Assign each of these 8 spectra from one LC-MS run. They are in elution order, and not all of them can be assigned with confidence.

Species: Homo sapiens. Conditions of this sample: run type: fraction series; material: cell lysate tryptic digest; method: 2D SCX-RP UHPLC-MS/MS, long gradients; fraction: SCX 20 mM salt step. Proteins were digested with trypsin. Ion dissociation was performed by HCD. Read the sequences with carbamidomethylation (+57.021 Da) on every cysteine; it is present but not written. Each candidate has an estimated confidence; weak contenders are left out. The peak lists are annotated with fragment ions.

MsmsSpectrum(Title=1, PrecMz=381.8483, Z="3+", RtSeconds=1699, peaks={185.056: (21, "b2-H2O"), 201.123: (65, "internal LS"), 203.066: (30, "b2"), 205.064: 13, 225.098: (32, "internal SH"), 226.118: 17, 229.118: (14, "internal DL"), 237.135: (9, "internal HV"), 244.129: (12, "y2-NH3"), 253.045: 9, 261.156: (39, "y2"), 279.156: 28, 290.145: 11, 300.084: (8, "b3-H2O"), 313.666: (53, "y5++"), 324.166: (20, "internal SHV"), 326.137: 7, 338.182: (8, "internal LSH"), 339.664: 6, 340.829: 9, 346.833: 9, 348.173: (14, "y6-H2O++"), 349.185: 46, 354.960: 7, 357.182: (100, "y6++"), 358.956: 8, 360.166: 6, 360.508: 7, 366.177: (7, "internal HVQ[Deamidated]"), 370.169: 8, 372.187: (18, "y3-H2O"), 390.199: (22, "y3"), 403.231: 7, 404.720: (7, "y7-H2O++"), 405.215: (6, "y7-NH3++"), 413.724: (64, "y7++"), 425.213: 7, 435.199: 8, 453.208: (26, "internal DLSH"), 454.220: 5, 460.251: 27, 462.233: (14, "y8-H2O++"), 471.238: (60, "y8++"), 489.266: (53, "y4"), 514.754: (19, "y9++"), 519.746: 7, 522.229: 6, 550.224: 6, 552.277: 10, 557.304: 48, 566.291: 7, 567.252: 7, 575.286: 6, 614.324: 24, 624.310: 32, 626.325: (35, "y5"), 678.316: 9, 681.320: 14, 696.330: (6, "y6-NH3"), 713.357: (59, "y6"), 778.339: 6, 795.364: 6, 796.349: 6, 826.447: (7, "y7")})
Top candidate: DSDLSHVQ[Deamidated]NK
ID confidence: confident, 98%
Backbone bonds with an ion: 8 of 9 | Precursor neutral mass: 1142.523 Da

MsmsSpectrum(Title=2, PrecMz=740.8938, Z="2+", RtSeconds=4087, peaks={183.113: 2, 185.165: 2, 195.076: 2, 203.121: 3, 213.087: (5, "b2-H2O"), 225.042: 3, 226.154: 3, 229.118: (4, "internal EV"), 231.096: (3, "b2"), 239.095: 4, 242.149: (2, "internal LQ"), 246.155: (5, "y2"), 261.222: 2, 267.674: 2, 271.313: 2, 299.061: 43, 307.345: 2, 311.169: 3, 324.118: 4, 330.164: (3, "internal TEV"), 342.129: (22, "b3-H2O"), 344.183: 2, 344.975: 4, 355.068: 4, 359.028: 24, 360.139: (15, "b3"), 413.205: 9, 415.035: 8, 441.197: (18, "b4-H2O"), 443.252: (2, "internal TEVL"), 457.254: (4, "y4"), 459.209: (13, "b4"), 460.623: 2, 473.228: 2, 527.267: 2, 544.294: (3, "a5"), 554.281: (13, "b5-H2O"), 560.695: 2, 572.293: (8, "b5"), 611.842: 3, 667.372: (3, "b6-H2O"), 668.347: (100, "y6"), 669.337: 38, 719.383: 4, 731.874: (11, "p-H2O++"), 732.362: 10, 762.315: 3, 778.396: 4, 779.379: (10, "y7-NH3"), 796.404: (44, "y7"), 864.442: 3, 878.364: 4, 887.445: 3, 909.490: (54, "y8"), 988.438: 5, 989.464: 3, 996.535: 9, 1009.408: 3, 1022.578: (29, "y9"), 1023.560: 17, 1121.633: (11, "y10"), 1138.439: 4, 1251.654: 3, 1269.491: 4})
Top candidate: Q[Deamidated]TEVLLQPNPNAR
ID confidence: confident, 99%
Backbone bonds with an ion: 8 of 12 | Precursor neutral mass: 1479.773 Da

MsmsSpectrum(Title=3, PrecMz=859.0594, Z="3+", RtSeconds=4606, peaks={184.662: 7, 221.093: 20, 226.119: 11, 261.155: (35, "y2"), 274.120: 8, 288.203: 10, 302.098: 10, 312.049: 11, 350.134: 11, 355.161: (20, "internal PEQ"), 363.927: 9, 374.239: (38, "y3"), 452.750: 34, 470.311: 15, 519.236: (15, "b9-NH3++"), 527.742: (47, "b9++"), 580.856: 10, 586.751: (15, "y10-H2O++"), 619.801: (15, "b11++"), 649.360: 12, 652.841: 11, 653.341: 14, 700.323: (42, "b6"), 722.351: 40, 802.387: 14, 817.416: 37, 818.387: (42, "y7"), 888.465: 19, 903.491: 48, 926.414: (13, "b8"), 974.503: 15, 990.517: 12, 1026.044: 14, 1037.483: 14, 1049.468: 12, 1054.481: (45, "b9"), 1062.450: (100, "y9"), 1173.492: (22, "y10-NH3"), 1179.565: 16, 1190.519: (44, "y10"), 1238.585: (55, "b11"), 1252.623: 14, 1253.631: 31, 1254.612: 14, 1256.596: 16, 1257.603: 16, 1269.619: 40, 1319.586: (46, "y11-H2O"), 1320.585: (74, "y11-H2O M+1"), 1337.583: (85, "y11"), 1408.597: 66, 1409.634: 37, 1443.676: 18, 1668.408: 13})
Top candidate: VNDNKEPEQIAFQDEDEAQ[Deamidated]LNK
ID confidence: fairly confident, 90%
Backbone bonds with an ion: 9 of 21 | Precursor neutral mass: 2574.156 Da

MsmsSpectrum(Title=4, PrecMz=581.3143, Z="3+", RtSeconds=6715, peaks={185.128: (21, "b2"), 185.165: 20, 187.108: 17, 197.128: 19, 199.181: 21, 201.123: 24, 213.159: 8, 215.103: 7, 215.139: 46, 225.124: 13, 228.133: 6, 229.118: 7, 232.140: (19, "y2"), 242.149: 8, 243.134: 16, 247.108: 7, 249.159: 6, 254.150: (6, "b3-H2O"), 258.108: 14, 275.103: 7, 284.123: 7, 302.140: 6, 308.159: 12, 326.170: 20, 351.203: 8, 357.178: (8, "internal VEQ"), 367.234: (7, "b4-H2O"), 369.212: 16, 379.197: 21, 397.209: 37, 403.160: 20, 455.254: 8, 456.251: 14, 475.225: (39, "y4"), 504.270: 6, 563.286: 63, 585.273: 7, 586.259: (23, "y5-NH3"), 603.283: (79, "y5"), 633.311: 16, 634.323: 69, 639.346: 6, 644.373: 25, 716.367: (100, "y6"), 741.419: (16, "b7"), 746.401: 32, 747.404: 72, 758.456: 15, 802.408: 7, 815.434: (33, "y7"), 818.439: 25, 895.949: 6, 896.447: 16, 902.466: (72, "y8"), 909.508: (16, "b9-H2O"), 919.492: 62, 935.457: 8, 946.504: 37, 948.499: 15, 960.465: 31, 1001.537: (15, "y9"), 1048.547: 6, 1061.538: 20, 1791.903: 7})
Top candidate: LASIVEQVSVLQNQ[Deamidated]GR
ID confidence: tentative, 60%
Close rivals: LASIVEQVSVLQN[Deamidated]QGR - doubtful, 30%
These differ only in where the modification sits.
Precursor neutral mass: 1740.921 Da

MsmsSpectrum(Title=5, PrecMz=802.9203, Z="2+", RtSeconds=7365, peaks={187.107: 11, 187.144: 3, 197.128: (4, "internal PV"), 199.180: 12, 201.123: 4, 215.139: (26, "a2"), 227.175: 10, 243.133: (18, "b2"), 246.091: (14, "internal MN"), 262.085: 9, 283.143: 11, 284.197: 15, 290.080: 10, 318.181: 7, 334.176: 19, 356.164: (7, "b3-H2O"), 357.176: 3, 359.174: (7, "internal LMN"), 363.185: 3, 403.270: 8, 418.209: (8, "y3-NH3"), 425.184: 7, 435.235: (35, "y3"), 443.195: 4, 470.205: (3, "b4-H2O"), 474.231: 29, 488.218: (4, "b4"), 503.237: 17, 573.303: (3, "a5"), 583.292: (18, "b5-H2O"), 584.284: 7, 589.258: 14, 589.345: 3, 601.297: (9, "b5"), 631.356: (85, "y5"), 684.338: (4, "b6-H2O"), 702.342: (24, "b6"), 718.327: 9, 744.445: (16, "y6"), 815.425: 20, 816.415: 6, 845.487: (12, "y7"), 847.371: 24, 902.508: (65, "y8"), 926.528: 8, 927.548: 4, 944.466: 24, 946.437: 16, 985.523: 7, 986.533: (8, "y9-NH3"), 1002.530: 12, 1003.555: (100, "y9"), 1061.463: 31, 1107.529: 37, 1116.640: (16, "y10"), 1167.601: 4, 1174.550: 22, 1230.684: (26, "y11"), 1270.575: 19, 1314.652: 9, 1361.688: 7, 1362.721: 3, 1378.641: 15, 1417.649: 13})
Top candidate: ELMNLTGTIPVPYR selected as M+1
ID confidence: fairly confident, 90%
Backbone bonds with an ion: 9 of 13 | Precursor neutral mass: 1603.826 Da (M+1 peak)

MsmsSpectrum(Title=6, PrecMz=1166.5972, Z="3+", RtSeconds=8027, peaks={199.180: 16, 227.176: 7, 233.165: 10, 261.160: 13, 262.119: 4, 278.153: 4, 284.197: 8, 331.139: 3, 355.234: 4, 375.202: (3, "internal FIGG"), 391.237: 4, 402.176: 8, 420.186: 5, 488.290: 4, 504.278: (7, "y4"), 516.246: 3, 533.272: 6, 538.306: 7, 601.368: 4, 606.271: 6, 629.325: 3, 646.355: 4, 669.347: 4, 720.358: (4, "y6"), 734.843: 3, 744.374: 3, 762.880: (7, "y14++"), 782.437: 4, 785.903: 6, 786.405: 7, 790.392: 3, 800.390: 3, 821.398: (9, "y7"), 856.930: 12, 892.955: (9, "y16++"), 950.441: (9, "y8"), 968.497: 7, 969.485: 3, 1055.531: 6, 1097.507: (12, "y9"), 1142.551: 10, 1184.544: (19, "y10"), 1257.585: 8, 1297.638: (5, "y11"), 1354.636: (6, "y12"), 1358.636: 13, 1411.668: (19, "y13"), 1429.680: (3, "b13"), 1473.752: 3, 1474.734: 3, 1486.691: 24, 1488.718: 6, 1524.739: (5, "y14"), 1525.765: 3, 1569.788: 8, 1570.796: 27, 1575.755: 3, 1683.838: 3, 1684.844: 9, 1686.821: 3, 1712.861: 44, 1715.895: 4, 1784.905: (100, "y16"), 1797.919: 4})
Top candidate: M[Oxidation]SKSASPKEPEQLRKLFIGGLSFETTDESLR
ID confidence: fairly confident, 90%
Backbone bonds with an ion: 12 of 30 | Precursor neutral mass: 3496.770 Da

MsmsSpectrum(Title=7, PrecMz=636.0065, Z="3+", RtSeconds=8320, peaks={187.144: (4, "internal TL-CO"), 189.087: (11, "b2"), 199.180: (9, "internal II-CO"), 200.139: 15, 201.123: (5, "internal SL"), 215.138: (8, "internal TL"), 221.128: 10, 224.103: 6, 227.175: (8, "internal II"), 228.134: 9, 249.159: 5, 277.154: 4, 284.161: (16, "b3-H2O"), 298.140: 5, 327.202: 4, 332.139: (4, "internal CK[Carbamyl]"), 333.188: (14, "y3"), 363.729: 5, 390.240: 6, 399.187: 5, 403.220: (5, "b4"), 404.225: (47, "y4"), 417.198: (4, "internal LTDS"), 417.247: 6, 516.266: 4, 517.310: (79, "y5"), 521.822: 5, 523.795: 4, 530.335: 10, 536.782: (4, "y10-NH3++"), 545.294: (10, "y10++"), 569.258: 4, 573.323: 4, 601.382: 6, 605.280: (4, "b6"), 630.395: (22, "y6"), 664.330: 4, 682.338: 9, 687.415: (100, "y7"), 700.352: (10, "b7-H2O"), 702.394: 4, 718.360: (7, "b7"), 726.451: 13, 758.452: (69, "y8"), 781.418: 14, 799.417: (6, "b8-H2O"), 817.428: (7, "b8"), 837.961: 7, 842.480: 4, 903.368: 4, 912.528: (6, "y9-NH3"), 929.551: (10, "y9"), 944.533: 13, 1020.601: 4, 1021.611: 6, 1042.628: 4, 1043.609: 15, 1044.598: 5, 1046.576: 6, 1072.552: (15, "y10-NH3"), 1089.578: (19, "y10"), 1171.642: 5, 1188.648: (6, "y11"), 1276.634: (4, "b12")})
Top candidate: STLTDSLVCK[Carbamyl]AGIIASAR
ID confidence: confident, 99%
Backbone bonds with an ion: 12 of 17 | Precursor neutral mass: 1904.998 Da

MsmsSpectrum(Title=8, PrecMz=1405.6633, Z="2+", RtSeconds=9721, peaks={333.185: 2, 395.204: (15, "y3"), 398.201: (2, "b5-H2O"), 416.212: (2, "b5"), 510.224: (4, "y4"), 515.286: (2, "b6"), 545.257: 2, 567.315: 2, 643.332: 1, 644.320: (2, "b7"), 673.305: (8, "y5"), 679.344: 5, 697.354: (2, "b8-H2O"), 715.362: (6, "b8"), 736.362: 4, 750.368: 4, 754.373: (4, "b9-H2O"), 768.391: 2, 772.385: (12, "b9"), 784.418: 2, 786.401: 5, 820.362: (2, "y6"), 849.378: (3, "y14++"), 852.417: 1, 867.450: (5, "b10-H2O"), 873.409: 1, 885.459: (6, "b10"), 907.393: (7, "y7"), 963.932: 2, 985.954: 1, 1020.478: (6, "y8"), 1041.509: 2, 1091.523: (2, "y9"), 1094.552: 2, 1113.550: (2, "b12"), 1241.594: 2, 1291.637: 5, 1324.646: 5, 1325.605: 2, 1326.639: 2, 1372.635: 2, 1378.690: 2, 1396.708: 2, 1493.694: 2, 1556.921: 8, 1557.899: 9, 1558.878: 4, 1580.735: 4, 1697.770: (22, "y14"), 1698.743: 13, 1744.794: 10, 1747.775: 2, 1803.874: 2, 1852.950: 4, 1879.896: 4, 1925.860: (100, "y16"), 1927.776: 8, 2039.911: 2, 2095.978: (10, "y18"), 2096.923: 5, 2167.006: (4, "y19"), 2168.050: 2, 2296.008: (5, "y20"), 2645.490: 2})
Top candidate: AVSTGVQ[Deamidated]AGIPMPCFTTALSFYDGYR
ID confidence: confident, 99%
Backbone bonds with an ion: 14 of 25 | Precursor neutral mass: 2809.312 Da